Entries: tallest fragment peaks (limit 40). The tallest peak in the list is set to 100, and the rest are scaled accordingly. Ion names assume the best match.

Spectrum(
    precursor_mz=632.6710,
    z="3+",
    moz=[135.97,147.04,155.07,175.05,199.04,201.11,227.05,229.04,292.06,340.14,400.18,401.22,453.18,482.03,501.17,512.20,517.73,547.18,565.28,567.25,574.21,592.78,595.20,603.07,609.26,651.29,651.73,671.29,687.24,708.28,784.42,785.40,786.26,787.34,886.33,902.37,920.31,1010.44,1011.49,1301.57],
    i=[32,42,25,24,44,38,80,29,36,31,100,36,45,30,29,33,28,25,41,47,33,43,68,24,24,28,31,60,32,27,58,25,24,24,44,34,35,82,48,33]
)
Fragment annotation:
147.04 → y1+
400.18 → y4+
501.17 → y5+
671.29 → y7+
784.42 → y8+
1010.44 → y10+
574.21 → y11++
1301.57 → y13+
651.73 → y13++
708.28 → y14++
547.18 → y16+++
609.26 → y18+++
482.03 → b5+
595.20 → b6+
886.33 → b9+
229.04 → y2-NH3+
603.07 → y12++ or y18-H2O+++
401.22 → y4+ 13C
785.40 → y8+ 13C
1011.49 → y10+ 13C
Likeliest peptide: AAN(+0.98)SHLPGHPELGLTPGVK (confidence 90%)
Molecular formula: C84H134N24O26 | Mass error: +0.6 ppm | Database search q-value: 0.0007 | Source protein: Transketolase-like (Tery_0721, Q118C1) | Protein positions: 121-139

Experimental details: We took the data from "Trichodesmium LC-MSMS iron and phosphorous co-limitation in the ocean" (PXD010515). Sample from Trichodesmium erythraeum IMS101. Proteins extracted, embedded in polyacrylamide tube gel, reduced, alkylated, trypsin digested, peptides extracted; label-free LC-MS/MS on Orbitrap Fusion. Experimental condition: strain: IMS101. Protein cleavage by trypsin. Run on Orbitrap Fusion. Low-resolution MS/MS; allow 0.5 m/z on fragment masses.